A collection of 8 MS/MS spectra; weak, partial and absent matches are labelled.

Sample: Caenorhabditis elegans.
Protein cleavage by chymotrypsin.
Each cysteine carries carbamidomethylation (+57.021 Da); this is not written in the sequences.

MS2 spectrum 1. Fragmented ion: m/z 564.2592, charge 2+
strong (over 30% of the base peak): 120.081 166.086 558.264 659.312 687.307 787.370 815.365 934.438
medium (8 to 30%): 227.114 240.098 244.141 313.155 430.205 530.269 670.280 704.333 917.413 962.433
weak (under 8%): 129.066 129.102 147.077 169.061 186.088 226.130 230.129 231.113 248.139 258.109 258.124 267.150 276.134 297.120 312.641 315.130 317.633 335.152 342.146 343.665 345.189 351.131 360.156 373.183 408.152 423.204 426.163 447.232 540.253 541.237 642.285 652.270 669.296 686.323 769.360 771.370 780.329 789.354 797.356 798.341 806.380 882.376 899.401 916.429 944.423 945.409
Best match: SREGQEQFF (confident)
Molecular formula: C49H70N14O17; From protein: Trifunctional enzyme subunit alpha, mitochondrial (ech-1.2, Q9GYT0); Organism: Caenorhabditis elegans
Fragment ions: 120.081 = Imm-F, 166.086 = y(1), 186.088 = internal-GQ, 226.130 = b(2)-H2O, 227.114 = b(2)-NH3, 240.098 = internal-QE-H2O, 244.141 = b(2), 248.139 = internal-QF-CO, 258.109 = internal-QE, 276.134 = internal-QF, 297.120 = internal-EGQ-H2O, 313.155 = y(2), 315.130 = internal-EGQ, 335.152 = b(6)-H2O^2, 345.189 = a(3), 373.183 = b(3), 423.204 = y(3)-H2O, 430.205 = b(4), 530.269 = a(5), 540.253 = b(5)-H2O, 541.237 = b(5)-NH3, 558.264 = b(5), 659.312 = a(6), 669.296 = b(6)-H2O, 670.280 = b(6)-NH3, 687.307 = b(6), 787.370 = a(7), 797.356 = b(7)-H2O, 798.341 = b(7)-NH3, 815.365 = b(7), 934.438 = a(8), 944.423 = b(8)-H2O, 945.409 = b(8)-NH3, 962.433 = b(8)

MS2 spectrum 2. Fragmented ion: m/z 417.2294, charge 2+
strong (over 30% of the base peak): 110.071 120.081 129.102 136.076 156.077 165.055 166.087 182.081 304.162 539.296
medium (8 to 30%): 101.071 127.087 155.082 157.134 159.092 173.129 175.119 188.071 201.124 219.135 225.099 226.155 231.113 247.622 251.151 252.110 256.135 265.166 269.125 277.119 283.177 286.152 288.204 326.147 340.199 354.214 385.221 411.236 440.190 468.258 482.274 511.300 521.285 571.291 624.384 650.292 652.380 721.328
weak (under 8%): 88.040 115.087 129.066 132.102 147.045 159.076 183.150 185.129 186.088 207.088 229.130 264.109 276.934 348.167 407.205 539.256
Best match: GPKGAGALY (confident)
Molecular formula: C38H60N10O11; From protein: cysteine desulfurase (nfs-1, O61741); Organism: Caenorhabditis elegans
Fragment ions: 127.087 = a(2), 136.076 = Imm-Y, 155.082 = b(2), 182.081 = y(1), 186.088 = internal-GAG, 265.166 = b(3)-H2O, 283.177 = b(3), 340.199 = b(4), 354.214 = internal-PKGA, 411.236 = b(5), 468.258 = b(6), 482.274 = internal-PKGAGA, 511.300 = a(7), 521.285 = b(7)-H2O, 539.296 = b(7), 624.384 = a(8), 652.380 = b(8)

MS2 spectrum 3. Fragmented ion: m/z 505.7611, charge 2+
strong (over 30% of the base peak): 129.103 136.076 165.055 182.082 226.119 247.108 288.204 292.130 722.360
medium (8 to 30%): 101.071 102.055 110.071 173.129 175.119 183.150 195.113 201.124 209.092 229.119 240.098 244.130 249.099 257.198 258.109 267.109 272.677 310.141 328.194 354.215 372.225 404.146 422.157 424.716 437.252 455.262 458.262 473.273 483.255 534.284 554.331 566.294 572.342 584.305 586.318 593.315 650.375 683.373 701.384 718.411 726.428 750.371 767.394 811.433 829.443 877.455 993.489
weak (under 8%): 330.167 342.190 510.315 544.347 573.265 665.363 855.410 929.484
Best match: DKKTVEQY (probable)
Molecular formula: C44H71N11O16; From protein: Probable elongation factor 1-gamma (eef-1G, P54412); Organism: Caenorhabditis elegans
Fragment ions: 101.071 = Imm-Q, 102.055 = Imm-E, 136.076 = Imm-Y, 182.082 = y(1), 226.119 = b(2)-H2O, 244.130 = b(2), 292.130 = y(2)-H2O, 310.141 = y(2), 330.167 = internal-TVE, 342.190 = b(6)-H2O^2, 354.215 = b(3)-H2O, 372.225 = b(3), 422.157 = y(3)-NH3, 455.262 = b(4)-H2O, 458.262 = internal-KTVE, 473.273 = b(4), 544.347 = a(5), 554.331 = b(5)-H2O, 572.342 = b(5), 683.373 = b(6)-H2O, 701.384 = b(6), 750.371 = y(6)-NH3, 767.394 = y(6), 811.433 = b(7)-H2O, 829.443 = b(7)

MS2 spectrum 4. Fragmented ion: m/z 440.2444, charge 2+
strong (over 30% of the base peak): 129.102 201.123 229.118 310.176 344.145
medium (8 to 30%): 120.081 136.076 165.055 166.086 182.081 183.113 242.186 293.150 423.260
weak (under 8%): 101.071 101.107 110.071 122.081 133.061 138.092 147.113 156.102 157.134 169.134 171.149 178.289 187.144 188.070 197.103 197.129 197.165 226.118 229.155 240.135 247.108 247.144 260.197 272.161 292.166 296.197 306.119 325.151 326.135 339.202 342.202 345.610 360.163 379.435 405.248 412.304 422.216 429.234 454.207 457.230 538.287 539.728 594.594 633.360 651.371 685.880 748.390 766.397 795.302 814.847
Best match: LDLDIKY (confident)
Molecular formula: C41H66N8O13; From protein: Isocitrate dehydrogenase [NADP] (idh-2, O17643); Organism: Caenorhabditis elegans
Fragment ions: 101.107 = Imm-K, 136.076 = Imm-Y, 182.081 = y(1), 201.123 = a(2), 229.118 = b(2), 242.186 = internal-IK, 292.166 = y(2)-H2O, 293.150 = y(2)-NH3, 310.176 = y(2), 342.202 = b(3), 344.145 = internal-DLD, 405.248 = y(3)-H2O, 423.260 = y(3), 429.234 = a(4), 457.230 = b(4), 538.287 = y(4), 633.360 = y(5)-H2O, 651.371 = y(5), 748.390 = y(6)-H2O, 766.397 = y(6)

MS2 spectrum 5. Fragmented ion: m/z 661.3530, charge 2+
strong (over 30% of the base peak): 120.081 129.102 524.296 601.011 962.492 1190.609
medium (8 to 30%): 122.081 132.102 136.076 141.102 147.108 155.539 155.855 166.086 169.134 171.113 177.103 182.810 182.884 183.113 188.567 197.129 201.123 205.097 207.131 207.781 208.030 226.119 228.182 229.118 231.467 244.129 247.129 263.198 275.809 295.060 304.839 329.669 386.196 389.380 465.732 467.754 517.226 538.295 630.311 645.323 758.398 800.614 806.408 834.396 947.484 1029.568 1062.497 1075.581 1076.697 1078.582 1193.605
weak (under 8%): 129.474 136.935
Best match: KDGTDKLGFLDL (confident)
Molecular formula: C59H96N14O20; From protein: Nematode Specific Peptide family (nsph-2, Q94401); Organism: Caenorhabditis elegans
Fragment ions: 120.081 = Imm-F, 132.102 = y(1), 226.119 = b(2)-H2O, 229.118 = y(2)-H2O, 244.129 = b(2), 247.129 = y(2), 517.226 = b(5), 538.295 = b(10)^2, 645.323 = b(6), 758.398 = b(7), 962.492 = b(9), 1075.581 = b(10), 1078.582 = y(10), 1190.609 = b(11), 1193.605 = y(11)

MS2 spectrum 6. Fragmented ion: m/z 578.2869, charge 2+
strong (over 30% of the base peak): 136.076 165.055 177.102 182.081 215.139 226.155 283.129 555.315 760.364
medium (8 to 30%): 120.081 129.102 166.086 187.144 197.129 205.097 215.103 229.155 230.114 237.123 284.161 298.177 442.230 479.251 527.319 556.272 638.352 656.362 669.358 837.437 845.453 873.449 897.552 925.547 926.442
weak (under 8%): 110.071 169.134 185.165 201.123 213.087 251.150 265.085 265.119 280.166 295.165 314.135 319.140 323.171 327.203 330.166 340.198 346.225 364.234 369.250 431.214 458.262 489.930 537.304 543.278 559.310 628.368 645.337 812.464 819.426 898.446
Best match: GFNPKTDITY (confident)
Molecular formula: C53H78N12O17; From protein: Tr-type G domain-containing protein (erfa-3, O45622); Organism: Caenorhabditis elegans
Fragment ions: 120.081 = Imm-F, 136.076 = Imm-Y, 177.102 = a(2), 182.081 = y(1), 187.144 = internal-IT-CO, 197.129 = internal-IT-H2O, 205.097 = b(2), 215.139 = internal-IT, 226.155 = internal-PK, 265.119 = y(2)-H2O, 283.129 = y(2), 319.140 = b(3), 323.171 = b(6)^2, 327.203 = internal-PKT, 330.166 = internal-TDI, 340.198 = internal-NPK, 431.214 = internal-TDIT, 442.230 = internal-PKTD, 458.262 = internal-KTDI, 555.315 = internal-PKTDI, 645.337 = b(6), 656.362 = internal-PKTDIT, 760.364 = b(7), 819.426 = y(7)-H2O, 837.437 = y(7), 845.453 = a(8), 873.449 = b(8)

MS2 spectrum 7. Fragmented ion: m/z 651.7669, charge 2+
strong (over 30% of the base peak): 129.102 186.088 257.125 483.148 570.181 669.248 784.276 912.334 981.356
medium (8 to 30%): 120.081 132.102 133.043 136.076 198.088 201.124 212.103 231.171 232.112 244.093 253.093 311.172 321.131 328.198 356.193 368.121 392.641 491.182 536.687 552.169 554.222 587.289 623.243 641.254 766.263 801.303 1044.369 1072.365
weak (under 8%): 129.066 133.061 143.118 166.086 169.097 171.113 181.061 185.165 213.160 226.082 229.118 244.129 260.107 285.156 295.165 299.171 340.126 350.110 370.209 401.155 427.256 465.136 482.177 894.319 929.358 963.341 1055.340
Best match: DDHDSVDQCVL (confident)
Molecular formula: C51H79N15O23S; From protein: Heterogeneous nuclear ribonucleoprotein A1 (hrpa-1, Q22037); Organism: Caenorhabditis elegans
Fragment ions: 132.102 = y(1), 133.043 = Imm-C(cam), 213.160 = y(2)-H2O, 231.171 = y(2), 340.126 = a(3), 350.110 = b(3)-H2O, 368.121 = b(3), 392.641 = b(7)^2, 465.136 = b(4)-H2O, 483.148 = b(4), 536.687 = b(9)^2, 552.169 = b(5)-H2O, 570.181 = b(5), 641.254 = a(6), 669.248 = b(6), 766.263 = b(7)-H2O, 784.276 = b(7), 894.319 = b(8)-H2O, 912.334 = b(8), 1044.369 = a(9), 1055.340 = b(9)-NH3, 1072.365 = b(9)

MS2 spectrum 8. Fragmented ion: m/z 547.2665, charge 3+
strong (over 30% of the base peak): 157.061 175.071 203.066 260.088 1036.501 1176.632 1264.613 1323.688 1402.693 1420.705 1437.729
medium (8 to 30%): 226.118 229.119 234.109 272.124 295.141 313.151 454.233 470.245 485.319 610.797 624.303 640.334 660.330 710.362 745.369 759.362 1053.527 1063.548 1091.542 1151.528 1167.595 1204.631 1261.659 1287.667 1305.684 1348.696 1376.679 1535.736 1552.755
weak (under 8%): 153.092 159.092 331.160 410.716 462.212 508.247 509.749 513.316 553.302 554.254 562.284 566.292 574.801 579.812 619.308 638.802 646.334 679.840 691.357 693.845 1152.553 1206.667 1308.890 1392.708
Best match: unidentified